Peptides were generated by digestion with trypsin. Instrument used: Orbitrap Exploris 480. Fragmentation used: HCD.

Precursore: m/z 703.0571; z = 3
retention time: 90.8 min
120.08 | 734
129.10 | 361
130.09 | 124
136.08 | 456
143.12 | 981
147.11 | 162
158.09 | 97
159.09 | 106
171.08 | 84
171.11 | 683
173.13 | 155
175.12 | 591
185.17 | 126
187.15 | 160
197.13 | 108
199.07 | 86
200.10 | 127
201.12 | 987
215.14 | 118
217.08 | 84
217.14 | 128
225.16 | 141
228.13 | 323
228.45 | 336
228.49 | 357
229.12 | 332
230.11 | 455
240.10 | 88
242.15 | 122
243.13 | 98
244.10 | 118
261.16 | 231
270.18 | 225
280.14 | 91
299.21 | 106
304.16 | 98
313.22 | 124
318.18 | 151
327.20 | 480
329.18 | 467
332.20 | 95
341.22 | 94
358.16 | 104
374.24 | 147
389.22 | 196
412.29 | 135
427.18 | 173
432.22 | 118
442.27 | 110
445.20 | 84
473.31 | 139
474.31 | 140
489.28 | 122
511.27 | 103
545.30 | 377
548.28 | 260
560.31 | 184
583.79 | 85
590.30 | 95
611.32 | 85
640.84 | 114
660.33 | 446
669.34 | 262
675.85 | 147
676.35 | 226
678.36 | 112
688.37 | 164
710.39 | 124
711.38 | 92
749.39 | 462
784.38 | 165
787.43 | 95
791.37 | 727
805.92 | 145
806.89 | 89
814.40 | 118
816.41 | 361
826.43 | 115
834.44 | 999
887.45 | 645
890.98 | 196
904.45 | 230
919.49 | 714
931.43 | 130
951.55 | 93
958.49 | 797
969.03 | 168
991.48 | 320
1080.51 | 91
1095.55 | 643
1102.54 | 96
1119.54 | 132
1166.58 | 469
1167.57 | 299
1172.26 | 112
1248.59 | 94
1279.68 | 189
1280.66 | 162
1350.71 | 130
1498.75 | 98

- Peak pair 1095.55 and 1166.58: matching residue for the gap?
  The gap comes to 71.03. The residue that fits is alanine (A), residue mass 71.04.

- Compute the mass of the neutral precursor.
  M = (m/z − 1.00728) × 3 = 2106.149 Da.

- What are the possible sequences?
  GLVGIGLFALAHAAFSAAQHR, 99%

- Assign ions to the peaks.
  834.44 -> y16²⁺; 143.12 -> a2; 958.49 -> y9; 120.08 -> F immonium; 919.49 -> y18²⁺; 171.11 -> b2; 887.45 -> y8; 1095.55 -> y10; 175.12 -> y1; 327.20 -> b4; 1166.58 -> y11; 749.39 -> y14²⁺; 230.11 -> int. SAA; 816.41 -> y7; 228.13 -> int. GIG; 669.34 -> y6; 548.28 -> y10²⁺; 676.35 -> y13²⁺ isotope; 270.18 -> b3; 389.22 -> int. GLFA; 890.98 -> y17²⁺; 1279.68 -> y12; 969.03 -> y19²⁺; 318.18 -> int. GLF; 675.85 -> y13²⁺; 805.92 -> y15²⁺; 1350.71 -> y13; 200.10 -> int. AQ; 299.21 -> a4; 511.27 -> y4; 158.09 -> y1-NH3; 332.20 -> int. LFA; 341.22 -> int. GIGL; 280.14 -> int. AHA; 583.79 -> y11²⁺
Probably mixed in: DLESLQTAEQSLMDLQER [z=3] - 229.12 -> b2; 304.16 -> y2; 358.16 -> b3; 432.22 -> y3; 660.33 -> y5; 791.37 -> y6; 904.45 -> y7; 1119.54 -> y9; 1248.59 -> y10